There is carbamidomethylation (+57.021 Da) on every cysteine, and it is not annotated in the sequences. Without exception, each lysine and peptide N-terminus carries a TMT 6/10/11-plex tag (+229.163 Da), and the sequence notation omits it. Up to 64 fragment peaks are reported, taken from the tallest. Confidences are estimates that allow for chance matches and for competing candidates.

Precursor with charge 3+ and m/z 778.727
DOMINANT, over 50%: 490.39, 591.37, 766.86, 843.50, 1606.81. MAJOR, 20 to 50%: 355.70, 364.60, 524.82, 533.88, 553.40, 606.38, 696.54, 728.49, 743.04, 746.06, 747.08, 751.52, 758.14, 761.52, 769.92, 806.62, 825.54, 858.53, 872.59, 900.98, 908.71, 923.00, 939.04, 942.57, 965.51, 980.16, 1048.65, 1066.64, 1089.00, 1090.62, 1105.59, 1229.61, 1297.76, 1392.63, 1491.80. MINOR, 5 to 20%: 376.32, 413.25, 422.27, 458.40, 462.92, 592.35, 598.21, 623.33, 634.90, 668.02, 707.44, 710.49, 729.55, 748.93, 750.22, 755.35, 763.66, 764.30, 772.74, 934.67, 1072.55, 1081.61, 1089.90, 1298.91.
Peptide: VESSEFGTYYVDHTNK, probability 99%
Modified residues: only the fixed ones | Theoretical neutral mass: 2333.1581 Da | Cleavages seen: 11 of 15 | Species: Homo sapiens
Ion assignments:
376.32 → y1 +K
490.39 → y2 +N
591.37 → y3 +T
728.49 → y4 +H
843.50 → y5 +D
422.27 → y5++
942.57 → y6 +V
1105.59 → y7 +Y
553.40 → y7++
634.90 → y8++ +Y
939.04 → y14++
458.40 → b2 +VE
761.52 → b5 +SSE
965.51 → b7 +FG
1066.64 → b8 +T
533.88 → b8++
1229.61 → b9 +Y
1392.63 → b10 +Y
1491.80 → b11 +V
1606.81 → b12 +D
872.59 → b13++ +H
923.00 → b14++ +T
980.16 → b15++ +N
710.49 → y4-H2O
825.54 → y5-H2O
524.82 → b8-H2O++
606.38 → b9-H2O++
772.74 → prec-H2O+++
592.35 → y3 M+1
729.55 → y4 M+1

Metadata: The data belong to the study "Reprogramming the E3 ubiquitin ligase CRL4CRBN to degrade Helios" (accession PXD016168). The sample analysed here came from Homo sapiens. The sample: run type: fraction series; strain: Jurkat; material: cells; health: T-cell acute lymphoblastic leukemia cell line; time: 4 hours; tmt channels: vehicle (DMSO) x3, ALV1 1 µM, ALV2 1 µM; fraction: 21. Digestion of the proteins employed trypsin. The fragmentation method was CID, and the measurements were made on Orbitrap Fusion Lumos. Fragment m/z values are accurate only to about 0.5.